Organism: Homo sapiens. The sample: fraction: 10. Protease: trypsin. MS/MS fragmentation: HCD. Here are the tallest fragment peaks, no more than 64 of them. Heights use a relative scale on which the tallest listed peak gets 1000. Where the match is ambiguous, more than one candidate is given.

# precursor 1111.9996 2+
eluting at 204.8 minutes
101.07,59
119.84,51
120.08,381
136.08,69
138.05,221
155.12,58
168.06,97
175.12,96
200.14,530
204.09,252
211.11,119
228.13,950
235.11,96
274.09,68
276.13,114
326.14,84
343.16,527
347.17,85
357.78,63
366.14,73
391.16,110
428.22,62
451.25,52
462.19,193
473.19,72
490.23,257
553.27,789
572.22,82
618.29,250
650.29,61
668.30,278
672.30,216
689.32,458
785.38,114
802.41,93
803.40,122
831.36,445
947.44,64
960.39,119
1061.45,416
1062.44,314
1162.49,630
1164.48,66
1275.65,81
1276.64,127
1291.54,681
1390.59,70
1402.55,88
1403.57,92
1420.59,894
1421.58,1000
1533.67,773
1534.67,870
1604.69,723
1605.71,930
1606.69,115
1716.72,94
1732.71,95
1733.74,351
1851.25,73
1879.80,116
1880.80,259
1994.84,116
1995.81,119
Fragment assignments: {"y1": 175.12, "y5": 553.27, "y6": 668.30, "y7": 831.36, "y8": 960.39, "y9": 1061.45, "y10": 1162.49, "y11": 1291.54, "y12": 1420.59, "y13": 1533.67, "y14": 1604.69, "y16": 1879.80, "y17": 1994.84, "b2": 228.13, "b3": 343.16, "b4": 490.23, "b5": 618.29, "b6": 689.32, "b7": 802.41, "y6-18": 650.29, "y12-18": 1402.55, "y12-17": 1403.57, "b2-17": 211.11, "b3-17": 326.14, "b4-17": 473.19, "b6-17": 672.30, "b7-17": 785.38, "a2": 200.14, "int FQ": 276.13, "int FQA": 347.17, "int DFQ": 391.16, "int DFQA": 462.19, "imm. Q": 101.07, "imm. F": 120.08, "imm. Y": 136.08, "y12+i": 1421.58, "y13+i": 1534.67, "y14+i": 1605.71, "y16+i": 1880.80}
Peptide call: NLDFQALEETTEYDGGYTR selected as M+1
Match probability: 0.90
Chemical formula: C96H140N24O37 | Bond coverage: 14 of 18 | Species: Homo sapiens | Neutral mass: 2221.985 Da (M+1 peak) | Residues the ladder does not order: N1-L2, G15-T18